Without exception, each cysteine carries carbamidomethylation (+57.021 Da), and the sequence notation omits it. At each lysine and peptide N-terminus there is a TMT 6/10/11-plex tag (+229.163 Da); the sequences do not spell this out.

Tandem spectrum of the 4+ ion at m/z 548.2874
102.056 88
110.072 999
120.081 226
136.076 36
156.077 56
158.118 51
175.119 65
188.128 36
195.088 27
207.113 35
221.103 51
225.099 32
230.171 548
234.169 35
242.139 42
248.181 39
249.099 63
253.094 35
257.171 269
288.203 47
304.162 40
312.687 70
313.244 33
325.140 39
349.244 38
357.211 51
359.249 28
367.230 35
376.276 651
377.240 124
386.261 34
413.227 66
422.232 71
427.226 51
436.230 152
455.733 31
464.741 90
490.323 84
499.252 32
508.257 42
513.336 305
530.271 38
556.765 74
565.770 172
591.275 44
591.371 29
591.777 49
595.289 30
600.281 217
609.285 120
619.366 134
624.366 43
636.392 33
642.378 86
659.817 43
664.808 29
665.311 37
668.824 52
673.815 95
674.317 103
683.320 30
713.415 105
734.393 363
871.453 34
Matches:
- FLQ[+0.9840]DHGSDSFLAEHK (prob. 99%)
Mods: deamidation on Q3; Theoretical neutral mass: 2189.1159 Da; Precursor mass error: +2.1 ppm; Matched intensity: 82%; Bonds covered: 13 of 14; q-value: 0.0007; Species: Mus musculus; Order not shown by the fragments: F10-L11
Ions assigned:
mz,ion
376.276,y1
513.336,y2
257.171,y2^2+
642.378,y3
713.415,y4
357.211,y4^2+
377.240,b1
490.323,b2
619.366,b3
734.393,b4
871.453,b5
436.230,b5^2+
464.741,b6^2+
508.257,b7^2+
565.770,b8^2+
609.285,b9^2+
359.249,y1-NH3
624.366,y3-H2O
312.687,y3-H2O^2+
427.226,b5-H2O^2+
455.733,b6-H2O^2+
499.252,b7-H2O^2+
556.765,b8-H2O^2+
600.281,b9-H2O^2+
673.815,b10-H2O^2+
349.244,a1
591.371,a3
195.088,int(HG)
225.099,int(DH-CO)
253.094,int(DH)
102.056,imm E
110.072,imm H
120.081,imm F
230.171,cleaved tag
674.317,b10-H2O^2+ isotope

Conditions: Sample species: Mus musculus. Sample details: strain: C57BL/6 background; material: tibialis anterior muscle; health: mixed: healthy and Duchenne muscular dystrophy models; time: 16 weeks of age; multiplexed genotypes: wild type, mdx, mdx52 (3 mice each); fraction: IEF fraction 60. Cleaved with trypsin. Acquisition: HCD on Q Exactive.